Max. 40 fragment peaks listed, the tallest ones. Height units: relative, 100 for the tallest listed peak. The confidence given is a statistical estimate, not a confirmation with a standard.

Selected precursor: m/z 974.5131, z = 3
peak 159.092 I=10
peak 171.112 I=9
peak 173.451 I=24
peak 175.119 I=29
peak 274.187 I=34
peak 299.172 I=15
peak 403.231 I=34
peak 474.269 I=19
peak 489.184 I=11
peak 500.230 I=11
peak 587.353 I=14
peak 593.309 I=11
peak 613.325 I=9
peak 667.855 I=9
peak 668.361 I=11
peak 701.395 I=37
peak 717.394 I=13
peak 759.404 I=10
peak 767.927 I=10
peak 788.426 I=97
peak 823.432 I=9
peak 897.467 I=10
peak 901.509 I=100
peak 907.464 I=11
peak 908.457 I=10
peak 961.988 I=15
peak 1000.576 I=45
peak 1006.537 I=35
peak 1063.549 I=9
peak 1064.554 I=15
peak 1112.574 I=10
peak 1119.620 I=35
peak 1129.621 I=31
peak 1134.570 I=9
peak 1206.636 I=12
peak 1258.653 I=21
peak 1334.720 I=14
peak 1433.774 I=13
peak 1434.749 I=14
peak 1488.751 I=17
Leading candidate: VAQFFGKEVLSQVTEEEVISNLAEVR 99%
Precursor mass error: -0.3 ppm | Share of listed intensity explained: 82%
Peak annotations:
peak 159.092 I=10 [?]
peak 171.112 I=9 [b2]
peak 173.451 I=24 [?]
peak 175.119 I=29 [y1]
peak 274.187 I=34 [y2]
peak 299.172 I=15 [b3]
peak 403.231 I=34 [y3]
peak 474.269 I=19 [y4]
peak 489.184 I=11 [internal TEEE]
peak 500.230 I=11 [?]
peak 587.353 I=14 [y5]
peak 593.309 I=11 [b5]
peak 613.325 I=9 [?]
peak 667.855 I=9 [b12^2]
peak 668.361 I=11 [b12^2 iso1]
peak 701.395 I=37 [y6]
peak 717.394 I=13 [b13^2]
peak 759.404 I=10 [b14-17^2]
peak 767.927 I=10 [b14^2]
peak 788.426 I=97 [y7]
peak 823.432 I=9 [b15-18^2]
peak 897.467 I=10 [?]
peak 901.509 I=100 [y8]
peak 907.464 I=11 [b8]
peak 908.457 I=10 [?]
peak 961.988 I=15 [?]
peak 1000.576 I=45 [y9]
peak 1006.537 I=35 [b9]
peak 1063.549 I=9 [y19-18^2]
peak 1064.554 I=15 [?]
peak 1112.574 I=10 [?]
peak 1119.620 I=35 [b10]
peak 1129.621 I=31 [y10]
peak 1134.570 I=9 [?]
peak 1206.636 I=12 [?]
peak 1258.653 I=21 [y11]
peak 1334.720 I=14 [b12]
peak 1433.774 I=13 [b13]
peak 1434.749 I=14 [?]
peak 1488.751 I=17 [y13]

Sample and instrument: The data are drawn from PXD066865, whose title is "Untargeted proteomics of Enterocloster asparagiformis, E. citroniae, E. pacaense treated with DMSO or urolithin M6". Sample details: material: cell lysate; treatment: vehicle (DMSO); time: 4 h. The protease here was trypsin. The measurements were made on Orbitrap Fusion.